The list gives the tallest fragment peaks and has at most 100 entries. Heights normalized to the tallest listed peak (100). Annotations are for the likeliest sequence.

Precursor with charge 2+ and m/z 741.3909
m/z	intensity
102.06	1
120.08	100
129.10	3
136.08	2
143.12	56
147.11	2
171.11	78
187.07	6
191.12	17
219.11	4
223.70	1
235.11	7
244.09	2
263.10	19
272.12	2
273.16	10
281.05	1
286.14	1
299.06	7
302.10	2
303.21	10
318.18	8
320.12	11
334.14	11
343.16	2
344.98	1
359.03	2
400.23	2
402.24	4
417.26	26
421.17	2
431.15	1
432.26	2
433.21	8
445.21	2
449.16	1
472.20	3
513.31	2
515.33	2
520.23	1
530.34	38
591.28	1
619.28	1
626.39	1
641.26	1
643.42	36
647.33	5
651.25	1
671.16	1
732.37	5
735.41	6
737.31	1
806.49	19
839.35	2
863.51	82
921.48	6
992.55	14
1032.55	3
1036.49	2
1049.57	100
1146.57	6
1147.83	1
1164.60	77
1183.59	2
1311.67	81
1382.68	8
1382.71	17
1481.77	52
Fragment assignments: 120.08 = immonium F | 1049.57 = y9 | 863.51 = y7 | 1311.67 = y11 | 171.11 = b2 | 1164.60 = y10 | 143.12 = a2 | 1481.77 = precursor | 530.34 = y4 | 643.42 = y5 | 417.26 = y3 | 806.49 = y6 | 263.10 = int FD | 191.12 = int AF-CO | 1382.71 = y12 | 992.55 = y8 | 334.14 = int AFD | 320.12 = int FDG | 303.21 = y2 | 433.21 = b4 | 318.18 = b3 | 235.11 = int FD-CO | 187.07 = int GE | 647.33 = y11-H2O^2 | 219.11 = int AF | 129.10 = y1-H2O | 1032.55 = y9-NH3 | 400.23 = y3-NH3 | 302.10 = int DGE | 244.09 = int GEG | 513.31 = y4-NH3 | 147.11 = y1 | 432.26 = y7^2 | 839.35 = b8 | 136.08 = immonium Y | 619.28 = b6 | 102.06 = immonium E | 591.28 = a6 | 449.16 = int FDGE
Top hit: VAFDGEGYILNRK
Certainty: 99%
Other contenders: nothing close
Modifications: none; Elemental formula: C67H104N18O20; Calculated monoisotopic mass: 1480.7674 Da; Explained intensity: 91%; Cleavages seen: 12 of 12; Source protein: Putative digeranylgeranylglycerophospholipid reductase (NVIE_012510, A0A060HFV5); Position in protein: 99-111; Organism: Nitrososphaera viennensis; Residues whose order the peaks leave open: none

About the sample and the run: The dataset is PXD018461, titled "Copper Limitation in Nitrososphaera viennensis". In terms of species, the sample is from Nitrososphaera viennensis EN76. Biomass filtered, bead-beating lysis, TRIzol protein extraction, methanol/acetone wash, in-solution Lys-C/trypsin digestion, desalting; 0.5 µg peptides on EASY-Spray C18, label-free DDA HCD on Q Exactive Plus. The sample: strain: EN76; material: cells; treatment: copper limitation (TETA chelator); time: 13 days; extract: TRIzol protein extract. Proteins were digested with trypsin. Which instrument? Q Exactive Plus. The peak lists were processed by MaxQuant, which moves fragments of known charge to their 1+ m/z.